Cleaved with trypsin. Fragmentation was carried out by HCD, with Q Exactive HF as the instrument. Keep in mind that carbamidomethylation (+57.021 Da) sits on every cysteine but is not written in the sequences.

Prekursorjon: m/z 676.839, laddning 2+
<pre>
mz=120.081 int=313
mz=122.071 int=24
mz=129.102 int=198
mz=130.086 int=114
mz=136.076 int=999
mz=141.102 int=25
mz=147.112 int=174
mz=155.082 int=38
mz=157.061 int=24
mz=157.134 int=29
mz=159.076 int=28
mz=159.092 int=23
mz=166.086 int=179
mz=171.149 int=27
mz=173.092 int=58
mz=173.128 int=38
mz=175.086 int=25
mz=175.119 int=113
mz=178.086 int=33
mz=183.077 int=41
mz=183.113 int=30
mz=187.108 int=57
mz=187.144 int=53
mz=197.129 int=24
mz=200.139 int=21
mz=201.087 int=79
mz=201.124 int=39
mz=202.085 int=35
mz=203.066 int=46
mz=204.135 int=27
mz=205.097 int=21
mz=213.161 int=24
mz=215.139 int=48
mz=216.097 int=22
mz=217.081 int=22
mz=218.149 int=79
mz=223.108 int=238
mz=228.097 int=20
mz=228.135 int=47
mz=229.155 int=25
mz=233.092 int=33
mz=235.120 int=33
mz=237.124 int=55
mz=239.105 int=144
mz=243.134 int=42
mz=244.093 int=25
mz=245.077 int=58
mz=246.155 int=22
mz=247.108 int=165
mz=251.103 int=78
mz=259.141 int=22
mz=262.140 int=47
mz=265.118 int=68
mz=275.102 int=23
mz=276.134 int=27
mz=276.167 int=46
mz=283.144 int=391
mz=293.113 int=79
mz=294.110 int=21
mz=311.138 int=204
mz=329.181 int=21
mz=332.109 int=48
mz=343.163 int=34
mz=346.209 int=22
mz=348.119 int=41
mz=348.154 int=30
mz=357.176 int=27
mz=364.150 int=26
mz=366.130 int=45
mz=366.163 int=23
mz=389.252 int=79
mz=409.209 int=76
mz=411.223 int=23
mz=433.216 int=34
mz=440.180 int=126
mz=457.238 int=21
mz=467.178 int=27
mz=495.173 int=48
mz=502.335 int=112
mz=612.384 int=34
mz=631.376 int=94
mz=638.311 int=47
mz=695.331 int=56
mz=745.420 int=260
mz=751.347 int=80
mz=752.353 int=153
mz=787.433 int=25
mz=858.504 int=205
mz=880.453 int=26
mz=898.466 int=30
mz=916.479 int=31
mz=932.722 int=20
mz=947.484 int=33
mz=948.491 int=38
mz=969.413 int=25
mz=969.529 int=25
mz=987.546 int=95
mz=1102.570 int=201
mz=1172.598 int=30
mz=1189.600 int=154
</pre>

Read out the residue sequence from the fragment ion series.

The precursor ion (m/z 676.839, charge 2+) has a neutral mass of 1351.663 Da.

y series, reading in from the C-terminus, initial value water plus a proton (19.018):
y1 175.119: +156.101 = R
y2 276.167: +101.048 = T
y3 389.252: +113.085 = L/I
y4 502.335: +113.083 = L/I
y5 631.376: +129.041 = E
y6 745.420: +114.044 = N
y7 858.504: +113.084 = L/I
y8 987.546: +129.042 = E
y9 1102.570: +115.024 = D
y10 1189.600: +87.030 = S
Remainder from the last y ion to MH+: 163.07 = Y

b fragments, read from the N-terminus, starting with one proton (1.007):
b2 251.103: +250.096 = perhaps S + Y (order unknown)
b3 366.130: +115.027 = D
b4 495.173: +129.043 = E

The spectrum matches YSDELNEIITR, whose calculated mass is 1351.662 Da. The mass differences alone cannot distinguish L from I.

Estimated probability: 99%
Labelled peaks:
* 136.076 = imm Y
* 175.119 = y1
* 223.108 = a2
* 233.092 = b2-18
* 251.103 = b2
* 259.141 = y2-17
* 276.167 = y2
* 332.109 = SDE internal
* 348.119 = b3-18
* 357.176 = ELN internal
* 366.130 = b3
* 389.252 = y3
* 467.178 = a4
* 495.173 = b4
* 502.335 = y4
* 631.376 = y5
* 745.420 = y6
* 858.504 = y7
* 969.529 = y8-18
* 987.546 = y8
* 1102.570 = y9
* 1189.600 = y10